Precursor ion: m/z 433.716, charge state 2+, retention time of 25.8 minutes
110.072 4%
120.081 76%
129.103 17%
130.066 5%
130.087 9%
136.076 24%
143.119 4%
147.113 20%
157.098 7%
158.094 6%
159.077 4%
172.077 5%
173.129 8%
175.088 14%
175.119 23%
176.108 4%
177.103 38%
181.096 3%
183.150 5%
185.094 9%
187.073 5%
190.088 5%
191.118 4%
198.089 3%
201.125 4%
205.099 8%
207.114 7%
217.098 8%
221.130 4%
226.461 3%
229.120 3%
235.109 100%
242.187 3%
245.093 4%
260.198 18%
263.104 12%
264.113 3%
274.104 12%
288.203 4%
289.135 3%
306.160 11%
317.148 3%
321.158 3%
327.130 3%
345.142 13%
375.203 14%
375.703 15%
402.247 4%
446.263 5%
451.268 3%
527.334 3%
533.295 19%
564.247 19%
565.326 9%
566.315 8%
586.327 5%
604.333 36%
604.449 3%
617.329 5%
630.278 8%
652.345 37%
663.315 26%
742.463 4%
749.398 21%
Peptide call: DFASGEIK 98%
Modified residues: none; Calculated monoisotopic mass: 865.4181 Da; Matched intensity: 45%; Measured neutral mass: 865.417 Da
Ions assigned:
mz,ion
120.081,F immonium
129.103,y1-18
130.087,y1-17
147.113,y1
235.109,a2
242.187,y2-18
245.093,b2-18
260.198,y2
263.104,b2
274.104,internal-SGE
345.142,internal-ASGE
446.263,y4
533.295,y5
586.327,y6-18
604.333,y6

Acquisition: Proteolysis was carried out with trypsin. Method used for fragmentation: HCD.